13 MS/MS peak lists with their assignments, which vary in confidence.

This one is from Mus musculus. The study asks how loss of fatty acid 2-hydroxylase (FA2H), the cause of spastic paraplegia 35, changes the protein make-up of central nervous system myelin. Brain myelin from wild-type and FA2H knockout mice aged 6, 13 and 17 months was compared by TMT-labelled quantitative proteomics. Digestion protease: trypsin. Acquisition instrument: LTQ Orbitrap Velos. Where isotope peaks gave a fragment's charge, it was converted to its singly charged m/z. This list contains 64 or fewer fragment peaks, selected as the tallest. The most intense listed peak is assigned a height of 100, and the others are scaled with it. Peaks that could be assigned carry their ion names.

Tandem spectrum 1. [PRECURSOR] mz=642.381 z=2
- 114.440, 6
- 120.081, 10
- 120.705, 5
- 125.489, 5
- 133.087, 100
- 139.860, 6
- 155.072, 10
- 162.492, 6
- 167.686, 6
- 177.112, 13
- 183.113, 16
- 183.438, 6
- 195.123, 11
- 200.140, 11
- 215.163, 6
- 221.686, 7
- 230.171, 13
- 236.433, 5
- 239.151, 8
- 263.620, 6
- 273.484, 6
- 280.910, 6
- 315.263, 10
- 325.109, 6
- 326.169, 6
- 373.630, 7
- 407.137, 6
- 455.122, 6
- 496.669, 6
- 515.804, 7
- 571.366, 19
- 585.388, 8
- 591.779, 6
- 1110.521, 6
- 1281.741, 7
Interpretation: no confident match

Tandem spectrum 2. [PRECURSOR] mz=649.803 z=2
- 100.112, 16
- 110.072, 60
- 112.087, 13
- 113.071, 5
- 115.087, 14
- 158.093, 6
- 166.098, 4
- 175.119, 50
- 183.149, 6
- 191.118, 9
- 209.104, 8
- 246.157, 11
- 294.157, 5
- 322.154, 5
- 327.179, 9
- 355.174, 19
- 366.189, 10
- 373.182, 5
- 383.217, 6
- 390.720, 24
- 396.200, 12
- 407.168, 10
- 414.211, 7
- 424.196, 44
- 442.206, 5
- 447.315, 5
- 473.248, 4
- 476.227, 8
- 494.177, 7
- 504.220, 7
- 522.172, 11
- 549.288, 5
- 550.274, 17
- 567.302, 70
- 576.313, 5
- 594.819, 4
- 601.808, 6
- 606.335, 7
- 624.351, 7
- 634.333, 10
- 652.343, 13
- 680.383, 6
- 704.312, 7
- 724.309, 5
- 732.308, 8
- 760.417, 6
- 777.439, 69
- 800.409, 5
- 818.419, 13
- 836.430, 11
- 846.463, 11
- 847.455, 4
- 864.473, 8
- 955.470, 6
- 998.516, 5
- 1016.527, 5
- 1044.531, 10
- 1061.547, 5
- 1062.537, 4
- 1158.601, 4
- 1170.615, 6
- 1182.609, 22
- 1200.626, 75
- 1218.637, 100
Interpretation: no confident match

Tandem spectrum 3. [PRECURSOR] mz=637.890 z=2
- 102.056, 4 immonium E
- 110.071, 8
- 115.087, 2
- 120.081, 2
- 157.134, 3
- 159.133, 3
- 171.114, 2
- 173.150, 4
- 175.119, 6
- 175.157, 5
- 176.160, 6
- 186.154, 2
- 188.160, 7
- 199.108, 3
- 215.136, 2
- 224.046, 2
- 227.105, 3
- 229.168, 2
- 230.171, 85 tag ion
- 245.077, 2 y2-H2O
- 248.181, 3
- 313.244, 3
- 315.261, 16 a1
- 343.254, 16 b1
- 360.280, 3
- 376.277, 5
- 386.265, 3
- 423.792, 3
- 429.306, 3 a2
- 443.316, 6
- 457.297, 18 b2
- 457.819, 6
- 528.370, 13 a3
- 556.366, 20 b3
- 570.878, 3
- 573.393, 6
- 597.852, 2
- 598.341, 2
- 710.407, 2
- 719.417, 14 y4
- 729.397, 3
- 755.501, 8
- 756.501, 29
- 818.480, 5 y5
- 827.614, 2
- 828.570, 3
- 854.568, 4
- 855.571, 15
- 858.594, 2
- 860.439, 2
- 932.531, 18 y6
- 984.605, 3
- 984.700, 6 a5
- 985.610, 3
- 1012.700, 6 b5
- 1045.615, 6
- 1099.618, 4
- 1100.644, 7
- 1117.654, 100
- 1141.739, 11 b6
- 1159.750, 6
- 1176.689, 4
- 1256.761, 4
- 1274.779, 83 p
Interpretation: (tmt)-LNVK(tmt)VED, 0.75

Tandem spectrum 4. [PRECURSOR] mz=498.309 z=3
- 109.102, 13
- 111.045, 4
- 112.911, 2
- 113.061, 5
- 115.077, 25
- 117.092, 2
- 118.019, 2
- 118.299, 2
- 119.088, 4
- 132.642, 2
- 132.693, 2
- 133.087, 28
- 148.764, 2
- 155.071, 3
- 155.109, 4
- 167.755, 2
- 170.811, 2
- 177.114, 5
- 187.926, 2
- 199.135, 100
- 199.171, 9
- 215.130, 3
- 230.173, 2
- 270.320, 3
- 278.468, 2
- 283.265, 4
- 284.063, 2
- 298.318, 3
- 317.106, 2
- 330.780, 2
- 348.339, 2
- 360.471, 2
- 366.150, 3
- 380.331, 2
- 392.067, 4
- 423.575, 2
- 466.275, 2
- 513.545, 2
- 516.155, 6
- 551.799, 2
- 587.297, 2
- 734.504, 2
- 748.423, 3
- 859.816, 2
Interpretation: unassigned

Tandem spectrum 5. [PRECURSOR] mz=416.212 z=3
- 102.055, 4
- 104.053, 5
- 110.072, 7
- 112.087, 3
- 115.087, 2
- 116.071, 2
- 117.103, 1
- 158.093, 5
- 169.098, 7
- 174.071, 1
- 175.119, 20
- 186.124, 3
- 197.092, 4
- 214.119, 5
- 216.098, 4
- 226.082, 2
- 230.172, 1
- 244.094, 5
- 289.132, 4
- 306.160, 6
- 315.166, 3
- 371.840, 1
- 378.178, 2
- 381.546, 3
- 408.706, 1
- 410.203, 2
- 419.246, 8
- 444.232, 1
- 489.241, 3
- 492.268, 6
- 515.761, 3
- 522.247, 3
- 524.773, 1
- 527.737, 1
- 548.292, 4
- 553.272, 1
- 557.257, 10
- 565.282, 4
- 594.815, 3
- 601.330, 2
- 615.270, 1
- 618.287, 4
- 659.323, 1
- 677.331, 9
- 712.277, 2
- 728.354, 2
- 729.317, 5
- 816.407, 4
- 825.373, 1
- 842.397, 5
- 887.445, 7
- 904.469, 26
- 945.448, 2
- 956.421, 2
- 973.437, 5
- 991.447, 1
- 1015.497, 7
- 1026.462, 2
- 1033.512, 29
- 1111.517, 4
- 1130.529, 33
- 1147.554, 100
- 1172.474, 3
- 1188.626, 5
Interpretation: no reliable match

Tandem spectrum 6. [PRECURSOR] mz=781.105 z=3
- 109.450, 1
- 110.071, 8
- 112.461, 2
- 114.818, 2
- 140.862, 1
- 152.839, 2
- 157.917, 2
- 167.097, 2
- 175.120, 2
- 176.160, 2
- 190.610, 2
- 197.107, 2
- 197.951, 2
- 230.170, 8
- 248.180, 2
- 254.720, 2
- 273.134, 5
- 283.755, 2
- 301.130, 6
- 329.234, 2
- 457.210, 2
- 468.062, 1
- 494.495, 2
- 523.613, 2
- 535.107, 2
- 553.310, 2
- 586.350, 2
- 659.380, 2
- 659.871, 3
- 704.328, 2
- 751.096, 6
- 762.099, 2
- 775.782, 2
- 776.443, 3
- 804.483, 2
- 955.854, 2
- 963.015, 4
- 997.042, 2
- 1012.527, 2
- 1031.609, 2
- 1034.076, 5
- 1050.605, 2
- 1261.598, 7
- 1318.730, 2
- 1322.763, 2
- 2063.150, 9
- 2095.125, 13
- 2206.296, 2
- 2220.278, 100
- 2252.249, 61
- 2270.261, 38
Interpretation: unknown

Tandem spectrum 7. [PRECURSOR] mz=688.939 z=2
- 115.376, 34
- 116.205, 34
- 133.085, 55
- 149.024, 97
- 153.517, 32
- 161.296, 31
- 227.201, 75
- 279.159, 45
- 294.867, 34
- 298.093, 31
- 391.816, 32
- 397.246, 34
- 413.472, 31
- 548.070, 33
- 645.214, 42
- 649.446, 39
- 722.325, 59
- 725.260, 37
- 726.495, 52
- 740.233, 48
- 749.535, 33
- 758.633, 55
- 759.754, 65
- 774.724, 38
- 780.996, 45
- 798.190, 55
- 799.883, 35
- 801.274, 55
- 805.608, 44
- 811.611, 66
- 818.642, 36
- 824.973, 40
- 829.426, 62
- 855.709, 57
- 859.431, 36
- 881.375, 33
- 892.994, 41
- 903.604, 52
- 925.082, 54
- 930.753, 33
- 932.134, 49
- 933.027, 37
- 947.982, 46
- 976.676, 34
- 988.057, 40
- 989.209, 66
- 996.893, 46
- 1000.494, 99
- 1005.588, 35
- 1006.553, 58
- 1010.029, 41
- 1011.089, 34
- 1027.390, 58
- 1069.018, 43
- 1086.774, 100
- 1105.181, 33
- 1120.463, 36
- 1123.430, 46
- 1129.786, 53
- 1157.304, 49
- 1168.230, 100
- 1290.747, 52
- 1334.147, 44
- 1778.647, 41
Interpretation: not identified

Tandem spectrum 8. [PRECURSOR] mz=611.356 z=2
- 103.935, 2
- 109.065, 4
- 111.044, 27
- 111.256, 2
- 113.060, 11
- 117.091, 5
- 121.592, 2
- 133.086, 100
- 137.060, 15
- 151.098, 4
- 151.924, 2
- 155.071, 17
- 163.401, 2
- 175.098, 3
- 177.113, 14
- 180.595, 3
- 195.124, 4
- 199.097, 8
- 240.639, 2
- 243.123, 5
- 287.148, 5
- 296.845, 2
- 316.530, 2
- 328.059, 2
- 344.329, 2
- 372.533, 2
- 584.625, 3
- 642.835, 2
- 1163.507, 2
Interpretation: none found

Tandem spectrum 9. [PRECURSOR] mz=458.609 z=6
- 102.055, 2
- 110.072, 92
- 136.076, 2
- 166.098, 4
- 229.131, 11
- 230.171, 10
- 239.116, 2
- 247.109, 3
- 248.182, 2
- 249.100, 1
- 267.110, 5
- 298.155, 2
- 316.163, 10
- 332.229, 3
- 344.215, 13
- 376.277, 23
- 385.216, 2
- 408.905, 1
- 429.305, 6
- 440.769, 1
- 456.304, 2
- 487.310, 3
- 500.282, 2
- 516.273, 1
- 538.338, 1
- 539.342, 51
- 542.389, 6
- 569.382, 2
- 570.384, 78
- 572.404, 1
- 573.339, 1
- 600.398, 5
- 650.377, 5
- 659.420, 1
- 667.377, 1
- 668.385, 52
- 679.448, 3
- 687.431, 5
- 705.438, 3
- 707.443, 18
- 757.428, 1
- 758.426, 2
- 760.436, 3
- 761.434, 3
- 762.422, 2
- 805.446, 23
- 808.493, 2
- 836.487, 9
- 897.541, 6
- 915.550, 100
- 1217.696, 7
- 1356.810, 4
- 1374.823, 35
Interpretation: no peptide assigned

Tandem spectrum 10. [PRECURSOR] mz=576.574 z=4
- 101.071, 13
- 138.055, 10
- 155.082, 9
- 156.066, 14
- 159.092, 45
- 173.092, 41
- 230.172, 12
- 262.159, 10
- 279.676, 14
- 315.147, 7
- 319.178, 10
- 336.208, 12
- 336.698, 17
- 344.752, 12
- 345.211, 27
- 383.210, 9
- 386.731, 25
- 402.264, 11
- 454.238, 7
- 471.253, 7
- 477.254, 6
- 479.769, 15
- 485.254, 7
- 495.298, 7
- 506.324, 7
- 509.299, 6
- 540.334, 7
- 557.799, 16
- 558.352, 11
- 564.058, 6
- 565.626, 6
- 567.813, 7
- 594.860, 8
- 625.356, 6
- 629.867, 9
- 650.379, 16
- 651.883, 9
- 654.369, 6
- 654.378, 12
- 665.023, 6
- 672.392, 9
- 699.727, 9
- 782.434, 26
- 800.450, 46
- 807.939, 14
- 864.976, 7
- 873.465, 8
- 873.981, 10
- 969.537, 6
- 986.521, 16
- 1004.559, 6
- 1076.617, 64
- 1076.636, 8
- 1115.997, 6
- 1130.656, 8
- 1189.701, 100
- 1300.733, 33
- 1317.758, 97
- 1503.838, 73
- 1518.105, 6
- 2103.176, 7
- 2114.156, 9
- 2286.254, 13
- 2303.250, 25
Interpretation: unidentified

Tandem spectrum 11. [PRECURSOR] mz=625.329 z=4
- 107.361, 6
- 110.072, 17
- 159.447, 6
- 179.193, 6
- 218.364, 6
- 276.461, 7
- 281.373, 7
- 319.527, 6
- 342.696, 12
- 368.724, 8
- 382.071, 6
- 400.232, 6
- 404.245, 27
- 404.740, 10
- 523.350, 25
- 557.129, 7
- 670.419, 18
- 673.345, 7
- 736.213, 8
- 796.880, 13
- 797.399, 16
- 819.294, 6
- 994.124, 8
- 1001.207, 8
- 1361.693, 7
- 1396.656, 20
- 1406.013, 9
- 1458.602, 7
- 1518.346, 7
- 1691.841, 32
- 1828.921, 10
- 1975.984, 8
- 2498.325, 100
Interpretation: unidentified

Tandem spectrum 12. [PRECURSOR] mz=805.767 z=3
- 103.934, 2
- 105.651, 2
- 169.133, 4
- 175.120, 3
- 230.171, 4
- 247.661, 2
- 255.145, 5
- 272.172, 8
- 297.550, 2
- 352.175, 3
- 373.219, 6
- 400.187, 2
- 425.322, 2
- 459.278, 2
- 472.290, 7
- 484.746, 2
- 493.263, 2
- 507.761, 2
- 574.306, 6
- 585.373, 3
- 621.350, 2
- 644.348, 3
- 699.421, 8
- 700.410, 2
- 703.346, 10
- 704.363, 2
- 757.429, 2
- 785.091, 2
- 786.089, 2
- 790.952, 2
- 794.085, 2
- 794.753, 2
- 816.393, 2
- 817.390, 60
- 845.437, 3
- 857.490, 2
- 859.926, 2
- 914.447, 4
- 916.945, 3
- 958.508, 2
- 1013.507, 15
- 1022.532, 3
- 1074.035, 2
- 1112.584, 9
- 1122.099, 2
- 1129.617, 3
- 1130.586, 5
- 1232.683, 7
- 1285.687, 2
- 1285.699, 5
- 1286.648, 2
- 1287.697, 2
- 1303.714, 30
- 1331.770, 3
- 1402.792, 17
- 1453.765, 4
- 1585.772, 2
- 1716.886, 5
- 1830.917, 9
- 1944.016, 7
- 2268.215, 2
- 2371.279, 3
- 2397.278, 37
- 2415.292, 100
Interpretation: unknown

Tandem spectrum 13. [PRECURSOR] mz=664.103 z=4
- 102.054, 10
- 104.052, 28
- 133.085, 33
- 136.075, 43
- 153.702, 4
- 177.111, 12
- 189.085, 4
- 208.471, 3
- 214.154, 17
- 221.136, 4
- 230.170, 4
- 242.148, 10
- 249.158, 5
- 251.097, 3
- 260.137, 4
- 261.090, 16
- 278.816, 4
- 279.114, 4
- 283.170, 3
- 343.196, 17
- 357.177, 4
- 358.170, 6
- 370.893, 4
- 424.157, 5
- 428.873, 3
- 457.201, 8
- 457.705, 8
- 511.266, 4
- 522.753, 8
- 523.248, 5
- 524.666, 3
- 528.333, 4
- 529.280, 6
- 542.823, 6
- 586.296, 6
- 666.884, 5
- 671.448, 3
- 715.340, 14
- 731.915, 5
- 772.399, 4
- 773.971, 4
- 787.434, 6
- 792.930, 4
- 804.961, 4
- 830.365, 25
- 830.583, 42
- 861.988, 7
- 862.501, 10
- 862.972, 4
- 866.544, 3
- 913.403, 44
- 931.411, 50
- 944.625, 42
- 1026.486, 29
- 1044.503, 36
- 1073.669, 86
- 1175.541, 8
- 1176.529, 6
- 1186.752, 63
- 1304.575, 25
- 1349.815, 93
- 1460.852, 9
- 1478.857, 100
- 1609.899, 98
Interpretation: no reliable match